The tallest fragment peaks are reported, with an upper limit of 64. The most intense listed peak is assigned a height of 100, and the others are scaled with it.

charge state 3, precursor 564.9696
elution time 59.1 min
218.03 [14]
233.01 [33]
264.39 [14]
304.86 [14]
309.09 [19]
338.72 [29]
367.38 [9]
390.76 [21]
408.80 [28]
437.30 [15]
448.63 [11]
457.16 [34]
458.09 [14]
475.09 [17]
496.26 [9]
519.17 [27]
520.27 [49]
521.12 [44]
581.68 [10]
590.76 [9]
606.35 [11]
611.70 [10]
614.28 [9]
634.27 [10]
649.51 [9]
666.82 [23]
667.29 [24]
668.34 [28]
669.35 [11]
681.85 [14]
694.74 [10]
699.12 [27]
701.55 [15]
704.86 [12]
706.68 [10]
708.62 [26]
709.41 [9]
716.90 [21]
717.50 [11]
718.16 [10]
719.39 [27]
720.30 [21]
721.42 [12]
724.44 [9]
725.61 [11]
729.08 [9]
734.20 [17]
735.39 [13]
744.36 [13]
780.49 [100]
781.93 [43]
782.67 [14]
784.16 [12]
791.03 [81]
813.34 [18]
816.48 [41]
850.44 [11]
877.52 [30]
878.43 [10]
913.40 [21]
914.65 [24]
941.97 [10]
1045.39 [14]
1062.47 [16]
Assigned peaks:
218.03  y2+
519.17  y5+
719.39  y7+
816.48  y8+
408.80  y8++
913.40  y9+
457.16  y9++
716.90  y13++
780.49  b6+
390.76  b6++
877.52  b7+
233.01  a2+
878.43  b7+ M+1
Candidate sequences:
1) LFTRFDPPSIVDSAK - confident, 99%
PTMs: none | Chemical formula: C78H121N19O23 | Theoretical neutral mass: 1691.8883 Da | Precursor mass error: -0.8 ppm | Backbone bonds with an ion: 6 of 14

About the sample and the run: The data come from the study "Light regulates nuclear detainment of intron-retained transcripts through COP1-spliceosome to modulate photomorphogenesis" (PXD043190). The sample originates from Arabidopsis thaliana. Enzyme used for proteolysis: trypsin. For these measurements the instrument was Orbitrap Fusion and fragmentation was done by HCD. Fragment masses are of low resolution, good to about 0.5 m/z.